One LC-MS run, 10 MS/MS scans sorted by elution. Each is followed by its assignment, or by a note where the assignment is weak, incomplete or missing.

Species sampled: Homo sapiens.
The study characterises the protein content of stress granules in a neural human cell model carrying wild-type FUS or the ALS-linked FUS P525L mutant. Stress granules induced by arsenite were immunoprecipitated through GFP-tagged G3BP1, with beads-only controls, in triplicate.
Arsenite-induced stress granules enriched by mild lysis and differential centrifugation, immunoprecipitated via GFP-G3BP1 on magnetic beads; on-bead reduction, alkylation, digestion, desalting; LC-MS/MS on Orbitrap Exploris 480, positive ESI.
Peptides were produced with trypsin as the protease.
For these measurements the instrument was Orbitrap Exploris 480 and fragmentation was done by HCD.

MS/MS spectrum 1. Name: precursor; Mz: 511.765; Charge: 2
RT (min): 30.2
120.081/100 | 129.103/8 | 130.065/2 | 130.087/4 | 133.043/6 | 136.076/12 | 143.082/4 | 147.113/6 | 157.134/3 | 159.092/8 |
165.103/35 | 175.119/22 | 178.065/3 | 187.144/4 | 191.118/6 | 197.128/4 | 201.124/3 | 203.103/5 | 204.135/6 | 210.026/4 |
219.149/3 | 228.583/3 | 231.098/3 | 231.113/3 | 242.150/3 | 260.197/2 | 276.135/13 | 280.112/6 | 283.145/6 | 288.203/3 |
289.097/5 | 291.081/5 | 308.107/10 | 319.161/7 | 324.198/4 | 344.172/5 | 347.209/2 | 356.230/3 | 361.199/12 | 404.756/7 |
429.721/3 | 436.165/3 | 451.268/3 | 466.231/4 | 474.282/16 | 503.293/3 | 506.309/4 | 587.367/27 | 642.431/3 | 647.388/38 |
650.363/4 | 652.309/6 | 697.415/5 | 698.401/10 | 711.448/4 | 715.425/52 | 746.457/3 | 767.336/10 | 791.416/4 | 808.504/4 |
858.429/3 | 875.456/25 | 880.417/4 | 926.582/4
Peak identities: 175.12 is y1; 361.20 is y2; 474.28 is y3; 587.37 is y4; 715.43 is y5; 875.46 is y6; 308.11 is b2; 436.17 is b3; 344.17 is y2-NH3; 698.40 is y5-NH3; 858.43 is y6-NH3; 429.72 is y6-NH3++; 280.11 is a2; 242.15 is int QL; 289.10 is int C(+57.02)Q; 120.08 is immonium F; 133.04 is immonium C(cam); 159.09 is immonium W
Best match: FC(+57.02)QLLWR
Reliability: confident
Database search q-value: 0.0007; Taxon: Homo sapiens

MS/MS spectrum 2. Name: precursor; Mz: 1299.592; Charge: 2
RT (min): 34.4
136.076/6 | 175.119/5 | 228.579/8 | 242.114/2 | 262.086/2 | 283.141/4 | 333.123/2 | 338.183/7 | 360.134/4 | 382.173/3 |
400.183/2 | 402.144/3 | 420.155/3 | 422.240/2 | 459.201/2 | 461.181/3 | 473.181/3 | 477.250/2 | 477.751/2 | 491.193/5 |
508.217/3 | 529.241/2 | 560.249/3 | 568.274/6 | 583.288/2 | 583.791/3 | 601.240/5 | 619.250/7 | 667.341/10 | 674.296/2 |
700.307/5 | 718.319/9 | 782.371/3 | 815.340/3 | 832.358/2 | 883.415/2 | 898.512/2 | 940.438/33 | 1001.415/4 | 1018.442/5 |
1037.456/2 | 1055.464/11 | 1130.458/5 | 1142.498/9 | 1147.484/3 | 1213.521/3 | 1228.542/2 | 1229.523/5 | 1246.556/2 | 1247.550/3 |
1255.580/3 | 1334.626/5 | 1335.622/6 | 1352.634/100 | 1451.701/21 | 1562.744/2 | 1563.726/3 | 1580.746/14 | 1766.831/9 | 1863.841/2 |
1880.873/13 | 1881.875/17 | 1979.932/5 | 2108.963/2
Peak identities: 175.12 is y1; 338.18 is y2; 568.27 is y4; 667.34 is y5; 782.37 is y6; 883.42 is y7; 940.44 is y8; 1055.46 is y9; 1142.50 is y10; 1255.58 is y11; 1352.63 is y12; 1451.70 is y13; 1580.75 is y14; 1766.83 is y15; 1880.87 is y16; 1979.93 is y17; 420.16 is b4; 491.19 is b5; 619.25 is b6; 718.32 is b7; 832.36 is b8; 1018.44 is b9; 1147.48 is b10; 1246.56 is b11; 1037.46 is y9-H2O; 1334.63 is y12-H2O; 1562.74 is y14-H2O; 1563.73 is y14-NH3; 1863.84 is y16-NH3; 242.11 is b3-H2O; 402.14 is b4-H2O; 473.18 is b5-H2O; 601.24 is b6-H2O; 700.31 is b7-H2O; 815.34 is b8-NH3; 1001.42 is b9-NH3; 1130.46 is b10-NH3; 1228.54 is b11-H2O; 1229.52 is b11-NH3; 262.09 is int TC(+57.02); 333.12 is int ATC(+57.02); 360.13 is int C(+57.02)AQ; 459.20 is int C(+57.02)AQV; 461.18 is int TC(+57.02)AQ; 529.24 is int VNWE; 136.08 is immonium Y; 1247.55 is b11 13C; 1335.62 is y12-H2O 13C; 1881.88 is y16 13C
Best match: SATC(+57.02)AQVNWEVPLSN(+0.98)GTDVTEYR
Reliability: confident
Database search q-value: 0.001; Taxon: Homo sapiens

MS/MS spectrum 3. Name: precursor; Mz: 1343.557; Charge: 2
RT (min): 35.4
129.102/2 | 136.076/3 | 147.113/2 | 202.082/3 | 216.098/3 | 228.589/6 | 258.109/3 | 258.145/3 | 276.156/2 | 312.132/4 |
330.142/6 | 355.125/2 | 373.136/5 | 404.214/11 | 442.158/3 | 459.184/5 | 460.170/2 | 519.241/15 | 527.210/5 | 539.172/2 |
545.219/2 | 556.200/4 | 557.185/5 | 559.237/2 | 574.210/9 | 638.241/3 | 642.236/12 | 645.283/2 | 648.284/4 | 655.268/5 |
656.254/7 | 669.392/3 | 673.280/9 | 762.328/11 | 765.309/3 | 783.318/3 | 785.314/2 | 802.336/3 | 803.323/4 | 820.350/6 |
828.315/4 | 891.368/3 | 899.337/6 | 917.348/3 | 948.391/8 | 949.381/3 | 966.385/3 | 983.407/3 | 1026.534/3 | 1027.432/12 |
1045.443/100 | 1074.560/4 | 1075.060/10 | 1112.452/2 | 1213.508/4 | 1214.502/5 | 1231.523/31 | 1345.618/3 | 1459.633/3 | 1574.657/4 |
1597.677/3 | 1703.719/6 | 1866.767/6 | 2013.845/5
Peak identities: 147.11 is y1; 276.16 is y2; 404.21 is y4; 519.24 is y5; 648.28 is y6; 762.33 is y7; 891.37 is y8; 948.39 is y9; 1045.44 is y10; 1231.52 is y11; 1459.63 is y13; 1574.66 is y14; 1866.77 is y16; 2013.85 is y17; 202.08 is b2; 330.14 is b3; 459.18 is b4; 574.21 is b5; 673.28 is b6; 820.35 is b7; 983.41 is b8; 1112.45 is b9; 129.10 is y1-H2O; 258.15 is y2-H2O; 1027.43 is y10-H2O; 1213.51 is y11-H2O; 1214.50 is y11-NH3; 312.13 is b3-H2O; 442.16 is b4-NH3; 556.20 is b5-H2O; 557.19 is b5-NH3; 655.27 is b6-H2O; 656.25 is b6-NH3; 802.34 is b7-H2O; 803.32 is b7-NH3; 966.39 is b8-NH3; 645.28 is a6; 216.10 is int SQ; 258.11 is int QE; 355.13 is int QED-H2O; 373.14 is int QED; 460.17 is int SQED; 527.21 is int PGENE; 642.24 is int PGENEN(+0.98); 136.08 is immonium Y
Best match: NSQEDVFYEDDIWPGENEN(+0.98)GAEK
Reliability: confident
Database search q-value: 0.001; Taxon: Homo sapiens

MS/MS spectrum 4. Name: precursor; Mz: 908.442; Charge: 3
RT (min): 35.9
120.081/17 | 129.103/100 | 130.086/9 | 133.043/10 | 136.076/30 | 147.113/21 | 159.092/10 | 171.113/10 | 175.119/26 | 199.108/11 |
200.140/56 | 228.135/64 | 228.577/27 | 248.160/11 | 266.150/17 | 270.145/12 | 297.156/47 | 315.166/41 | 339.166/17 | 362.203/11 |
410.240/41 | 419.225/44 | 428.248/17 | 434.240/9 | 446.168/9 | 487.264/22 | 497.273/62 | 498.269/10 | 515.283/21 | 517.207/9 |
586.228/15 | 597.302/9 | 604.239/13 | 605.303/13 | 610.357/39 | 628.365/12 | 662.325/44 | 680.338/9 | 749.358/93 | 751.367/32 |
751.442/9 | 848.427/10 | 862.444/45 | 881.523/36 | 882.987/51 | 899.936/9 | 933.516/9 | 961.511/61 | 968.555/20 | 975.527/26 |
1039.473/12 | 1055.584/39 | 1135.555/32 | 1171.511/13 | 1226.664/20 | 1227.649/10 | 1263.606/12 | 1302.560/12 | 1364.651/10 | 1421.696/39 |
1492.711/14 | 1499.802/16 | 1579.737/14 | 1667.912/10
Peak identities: 147.11 is y1; 248.16 is y2; 362.20 is y3; 419.23 is y4; 605.30 is y5; 662.33 is y6; 749.36 is y7; 862.44 is y8; 975.53 is y9; 1135.56 is y10; 1263.61 is y11; 1364.65 is y12; 1421.70 is y13; 1492.71 is y14; 1579.74 is y15; 228.14 is b2; 315.17 is b3; 428.25 is b4; 515.28 is b5; 628.37 is b6; 130.09 is y1-NH3; 1039.47 is y20-H2O++; 297.16 is b3-H2O; 410.24 is b4-H2O; 497.27 is b5-H2O; 610.36 is b6-H2O; 129.10 is a1; 200.14 is a2; 171.11 is int PT-CO; 199.11 is int PT; 446.17 is int PTSC(+57.02); 517.21 is int PTSC(+57.02)A; 604.24 is int PTSC(+57.02)AS; 133.04 is immonium C(cam); 159.09 is immonium W
Best match: (+57.02)-VASISLPTSC(+57.02)ASAGTQC(+57.02)LISGWGNTK
Reliability: leaning

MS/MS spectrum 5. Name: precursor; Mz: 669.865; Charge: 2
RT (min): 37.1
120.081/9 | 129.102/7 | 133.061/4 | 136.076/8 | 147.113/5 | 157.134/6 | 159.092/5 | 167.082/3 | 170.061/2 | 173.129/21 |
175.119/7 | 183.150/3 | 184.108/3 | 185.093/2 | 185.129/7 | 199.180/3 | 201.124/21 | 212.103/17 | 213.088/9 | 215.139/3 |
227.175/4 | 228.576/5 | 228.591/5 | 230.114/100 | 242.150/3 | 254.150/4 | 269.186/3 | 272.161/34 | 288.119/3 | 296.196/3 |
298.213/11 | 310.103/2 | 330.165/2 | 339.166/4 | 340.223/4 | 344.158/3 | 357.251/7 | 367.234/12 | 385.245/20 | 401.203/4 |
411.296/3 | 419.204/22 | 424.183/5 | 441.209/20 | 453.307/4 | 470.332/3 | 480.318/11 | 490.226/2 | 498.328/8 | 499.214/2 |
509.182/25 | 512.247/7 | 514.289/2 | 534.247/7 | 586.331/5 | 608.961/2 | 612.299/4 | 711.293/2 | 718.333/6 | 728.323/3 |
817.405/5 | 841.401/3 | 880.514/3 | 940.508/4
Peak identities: 133.06 is y1; 230.11 is y2; 344.16 is y3; 441.21 is y4; 512.25 is y5; 728.32 is y7; 841.40 is y8; 201.12 is b2; 272.16 is b3; 385.25 is b4; 498.33 is b5; 212.10 is y2-H2O; 213.09 is y2-NH3; 424.18 is y4-NH3; 711.29 is y7-NH3; 254.15 is b3-H2O; 367.23 is b4-H2O; 480.32 is b5-H2O; 880.51 is b9-H2O; 173.13 is a2; 357.25 is a4; 470.33 is a5; 157.13 is int IA-CO; 185.13 is int IA; 199.18 is int LL-CO; 215.14 is int LT; 227.18 is int LL; 288.12 is int TDA; 298.21 is int IAL; 330.17 is int LTD; 401.20 is int LTDA; 411.30 is int IALL
Best match: SIALLLTDAPNPN
Reliability: confident
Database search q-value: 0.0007; Taxon: Homo sapiens; Peptide ends: one end was not made by the enzyme

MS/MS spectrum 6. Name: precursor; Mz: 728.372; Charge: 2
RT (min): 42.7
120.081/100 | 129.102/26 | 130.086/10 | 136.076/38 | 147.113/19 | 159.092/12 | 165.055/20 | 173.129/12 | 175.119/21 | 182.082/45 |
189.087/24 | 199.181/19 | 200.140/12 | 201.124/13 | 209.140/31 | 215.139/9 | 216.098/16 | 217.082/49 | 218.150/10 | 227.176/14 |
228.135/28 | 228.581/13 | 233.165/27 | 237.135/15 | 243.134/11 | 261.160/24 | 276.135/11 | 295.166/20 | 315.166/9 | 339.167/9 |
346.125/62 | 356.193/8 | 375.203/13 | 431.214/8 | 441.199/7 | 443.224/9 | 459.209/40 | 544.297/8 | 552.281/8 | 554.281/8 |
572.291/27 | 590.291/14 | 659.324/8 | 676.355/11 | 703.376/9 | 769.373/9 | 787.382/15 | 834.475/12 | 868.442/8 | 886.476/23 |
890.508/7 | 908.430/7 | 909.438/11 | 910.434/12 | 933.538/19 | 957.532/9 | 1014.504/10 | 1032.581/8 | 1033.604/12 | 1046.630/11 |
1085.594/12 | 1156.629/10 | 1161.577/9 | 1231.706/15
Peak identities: 182.08 is y1; 295.17 is y2; 217.08 is b2; 346.13 is b3; 459.21 is b4; 572.29 is b5; 659.32 is b6; 787.38 is b7; 1014.50 is b9; 1161.58 is b10; 552.28 is y4-H2O; 441.20 is b4-H2O; 554.28 is b5-H2O; 769.37 is b7-H2O; 868.44 is b8-H2O; 189.09 is a2; 431.21 is a4; 544.30 is a5; 173.13 is int LS-CO; 199.18 is int LL-CO; 200.14 is int QV-CO; 201.12 is int LS; 215.14 is int EL-CO; 216.10 is int SQ; 227.18 is int LL; 228.14 is int QV; 233.17 is int FL-CO; 243.13 is int EL; 261.16 is int FL; 276.14 is int QF; 315.17 is int SQV; 356.19 is int QVQ; 375.20 is int VQF; 443.22 is int SQVQ; 120.08 is immonium F; 136.08 is immonium Y
Best match: SEELLSQVQFLY
Reliability: confident
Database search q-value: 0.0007; Taxon: Homo sapiens; Peptide ends: one end was not made by the enzyme

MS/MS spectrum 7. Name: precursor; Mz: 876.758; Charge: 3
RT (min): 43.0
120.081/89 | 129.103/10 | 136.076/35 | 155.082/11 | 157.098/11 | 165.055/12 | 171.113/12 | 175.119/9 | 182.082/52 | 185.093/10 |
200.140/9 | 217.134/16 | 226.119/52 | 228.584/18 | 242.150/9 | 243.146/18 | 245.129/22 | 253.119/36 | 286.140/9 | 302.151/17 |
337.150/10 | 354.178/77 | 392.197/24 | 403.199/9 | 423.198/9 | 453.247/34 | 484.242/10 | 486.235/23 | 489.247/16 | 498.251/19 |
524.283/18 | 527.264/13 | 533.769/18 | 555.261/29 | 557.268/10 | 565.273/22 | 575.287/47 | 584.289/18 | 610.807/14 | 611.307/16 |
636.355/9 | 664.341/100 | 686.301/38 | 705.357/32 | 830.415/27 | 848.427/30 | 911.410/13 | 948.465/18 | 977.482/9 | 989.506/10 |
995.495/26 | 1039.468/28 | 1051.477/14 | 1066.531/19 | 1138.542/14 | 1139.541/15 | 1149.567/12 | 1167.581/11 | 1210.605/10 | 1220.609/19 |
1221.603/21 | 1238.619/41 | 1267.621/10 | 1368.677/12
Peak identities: 182.08 is y1; 253.12 is y2; 705.36 is y6; 242.15 is b2; 565.27 is b5; 664.34 is b6; 848.43 is b8; 995.50 is b9; 498.25 is b9++; 1066.53 is b10; 533.77 is b10++; 1167.58 is b11; 584.29 is b11++; 1238.62 is b12; 830.42 is b8-H2O; 977.48 is b9-H2O; 489.25 is b9-H2O++; 1149.57 is b11-H2O; 575.29 is b11-H2O++; 1220.61 is b12-H2O; 610.81 is b12-H2O++; 157.10 is int PS-CO; 171.11 is int VA; 185.09 is int PS; 217.13 is int PF-CO; 226.12 is int PQ; 245.13 is int PF; 286.14 is int ADV; 354.18 is int PQQ; 392.20 is int PFF; 403.20 is int PSFA; 423.20 is int HADV; 453.25 is int PQQV; 524.28 is int PQQVA; 555.26 is int PFFY; 686.30 is int PFFYM; 120.08 is immonium F; 136.08 is immonium Y; 611.31 is b12-H2O++ 13C; 1221.60 is b12-H2O 13C
Best match: IQHADVPSFATAPFFYMPQQVAY
Reliability: confident
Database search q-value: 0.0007; Taxon: Homo sapiens; Peptide ends: one end was not made by the enzyme

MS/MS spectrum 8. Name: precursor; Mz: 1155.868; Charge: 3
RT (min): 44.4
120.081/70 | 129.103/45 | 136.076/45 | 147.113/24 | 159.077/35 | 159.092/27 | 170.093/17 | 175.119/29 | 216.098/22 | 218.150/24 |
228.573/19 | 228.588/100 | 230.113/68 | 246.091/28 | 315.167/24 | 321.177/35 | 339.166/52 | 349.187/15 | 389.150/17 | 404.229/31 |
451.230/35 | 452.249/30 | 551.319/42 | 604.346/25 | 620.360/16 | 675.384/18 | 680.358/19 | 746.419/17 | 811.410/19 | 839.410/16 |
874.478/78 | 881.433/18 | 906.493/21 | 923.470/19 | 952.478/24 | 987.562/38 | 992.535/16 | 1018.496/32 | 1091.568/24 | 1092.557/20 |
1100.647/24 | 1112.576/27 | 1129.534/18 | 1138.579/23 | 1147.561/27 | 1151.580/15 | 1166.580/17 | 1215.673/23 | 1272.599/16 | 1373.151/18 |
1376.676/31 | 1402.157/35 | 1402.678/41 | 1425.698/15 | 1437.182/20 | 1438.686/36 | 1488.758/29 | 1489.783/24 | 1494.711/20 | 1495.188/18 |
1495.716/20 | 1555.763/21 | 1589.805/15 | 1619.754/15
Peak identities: 147.11 is y1; 218.15 is y2; 404.23 is y3; 604.35 is y5; 675.38 is y6; 746.42 is y7; 874.48 is y9; 987.56 is y10; 1100.65 is y11; 1215.67 is y12; 1373.15 is y26++; 1437.18 is y28++; 159.08 is b2; 230.11 is b3; 129.10 is y1-H2O; 389.15 is int C(+57.02)LD; 120.08 is immonium F; 159.09 is immonium W
Best match: TGAFTDAGPDSDFHAN(+0.98)GTDVC(+57.02)LDLLGAAASLWAK
Reliability: leaning

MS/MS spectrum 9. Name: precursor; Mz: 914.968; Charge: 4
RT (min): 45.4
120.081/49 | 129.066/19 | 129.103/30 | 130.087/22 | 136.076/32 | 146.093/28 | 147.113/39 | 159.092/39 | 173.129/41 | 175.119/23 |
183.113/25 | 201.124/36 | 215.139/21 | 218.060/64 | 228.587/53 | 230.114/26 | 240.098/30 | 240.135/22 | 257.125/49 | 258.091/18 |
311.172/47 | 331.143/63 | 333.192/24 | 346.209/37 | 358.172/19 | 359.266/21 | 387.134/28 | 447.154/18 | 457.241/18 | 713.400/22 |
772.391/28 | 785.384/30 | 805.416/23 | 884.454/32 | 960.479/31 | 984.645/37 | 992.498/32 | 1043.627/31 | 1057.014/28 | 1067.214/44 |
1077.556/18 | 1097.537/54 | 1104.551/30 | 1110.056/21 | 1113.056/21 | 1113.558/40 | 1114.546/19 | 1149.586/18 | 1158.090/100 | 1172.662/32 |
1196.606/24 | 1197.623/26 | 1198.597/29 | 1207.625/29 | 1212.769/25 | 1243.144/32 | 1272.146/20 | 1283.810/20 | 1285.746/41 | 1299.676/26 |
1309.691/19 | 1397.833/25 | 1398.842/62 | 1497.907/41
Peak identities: 147.11 is y1; 333.19 is y2; 960.48 is y8; 1097.54 is y9; 1196.61 is y10; 1309.69 is y11; 1158.09 is y20++; 772.39 is y20+++; 1207.63 is y21++; 805.42 is y21+++; 1243.14 is y22++; 1299.68 is y23++; 201.12 is b2; 457.24 is b4; 129.10 is y1-H2O; 130.09 is y1-NH3; 183.11 is b2-H2O; 311.17 is b3-H2O; 173.13 is a2; 257.13 is int NAA; 358.17 is int TQQ; 387.13 is int PC(+57.02)E; 159.09 is immonium W
Best match: VTQQPC(+57.02)ETLLAVPHTAEEVEILVHNAAEELWK selected as M+2
Reliability: fairly confident
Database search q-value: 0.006; Taxon: Homo sapiens

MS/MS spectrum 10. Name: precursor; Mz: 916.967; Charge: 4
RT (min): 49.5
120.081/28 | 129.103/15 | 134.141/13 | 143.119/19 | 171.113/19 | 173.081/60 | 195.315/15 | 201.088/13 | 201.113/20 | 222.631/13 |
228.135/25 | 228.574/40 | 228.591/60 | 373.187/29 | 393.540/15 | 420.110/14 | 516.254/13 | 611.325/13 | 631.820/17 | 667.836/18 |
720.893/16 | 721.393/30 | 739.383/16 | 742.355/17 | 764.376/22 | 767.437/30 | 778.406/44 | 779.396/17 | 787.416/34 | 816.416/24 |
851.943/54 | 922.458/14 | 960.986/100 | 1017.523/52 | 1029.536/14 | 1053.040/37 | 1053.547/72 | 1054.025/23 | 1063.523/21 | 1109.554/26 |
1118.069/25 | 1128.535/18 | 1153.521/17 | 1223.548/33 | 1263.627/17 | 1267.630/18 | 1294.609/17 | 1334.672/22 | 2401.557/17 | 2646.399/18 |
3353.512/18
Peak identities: 611.33 is y5; 767.44 is y6; 1029.54 is y8; 720.89 is y12++; 778.41 is y13++; 851.94 is y14++; 960.99 is y16++; 1017.52 is y17++; 1053.04 is y18++; 171.11 is b2; 228.14 is b3; 129.10 is y1-H2O; 143.12 is a2; 120.08 is immonium F; 1053.55 is y18++ 13C
Best match: GIGTVTFEQSIEAVQAISMFN(+0.98)GQLLFDRPMHVK
Reliability: fairly confident
Taxon: Homo sapiens